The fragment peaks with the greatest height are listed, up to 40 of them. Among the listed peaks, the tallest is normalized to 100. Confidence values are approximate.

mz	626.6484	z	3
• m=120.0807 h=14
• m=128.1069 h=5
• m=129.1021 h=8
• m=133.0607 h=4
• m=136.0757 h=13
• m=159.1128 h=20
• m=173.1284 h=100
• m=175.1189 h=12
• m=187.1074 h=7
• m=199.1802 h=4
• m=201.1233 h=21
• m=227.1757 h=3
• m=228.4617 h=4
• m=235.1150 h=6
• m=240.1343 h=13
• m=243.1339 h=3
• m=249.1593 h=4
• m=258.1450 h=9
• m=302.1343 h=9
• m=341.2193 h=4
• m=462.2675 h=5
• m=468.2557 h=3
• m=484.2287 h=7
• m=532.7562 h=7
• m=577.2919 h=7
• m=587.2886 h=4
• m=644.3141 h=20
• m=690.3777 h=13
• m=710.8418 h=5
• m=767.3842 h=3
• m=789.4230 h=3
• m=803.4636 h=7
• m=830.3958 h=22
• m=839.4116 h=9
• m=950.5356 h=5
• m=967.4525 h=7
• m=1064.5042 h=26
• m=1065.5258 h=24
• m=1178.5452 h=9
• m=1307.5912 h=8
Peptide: SIGSLLENPHWGPWER (almost certain)
Mods: none; Calculated monoisotopic mass: 1876.9220 Da; Precursor mass error: +0.7 ppm; Share of listed intensity explained: 64%; Cleavages seen: 12 of 15; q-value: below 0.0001; Measured neutral mass: 1876.923 Da
Annotated peaks: 175.12 = y1+ | 587.29 = y4+ | 644.31 = y5+ | 830.40 = y6+ | 967.45 = y7+ | 484.23 = y7++ | 1064.50 = y8+ | 532.76 = y8++ | 1178.55 = y9+ | 1307.59 = y10+ | 710.84 = y11++ | 767.38 = y12++ | 839.41 = y14++ | 201.12 = b2+ | 258.15 = b3+ | 240.13 = b3-H2O+ | 173.13 = a2+ | 199.18 = LL-CO internal | 227.18 = LL internal | 243.13 = LE internal

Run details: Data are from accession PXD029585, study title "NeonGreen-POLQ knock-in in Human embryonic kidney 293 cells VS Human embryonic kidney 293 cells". Source species: Homo sapiens. Recorded for this sample: strain: HEK-293T; material: nuclear extract; extract: mNeonGreen-Trap immunoprecipitation. Peptides were generated by digestion with trypsin. Instrument: Orbitrap Exploris 480 (fragmentation by HCD).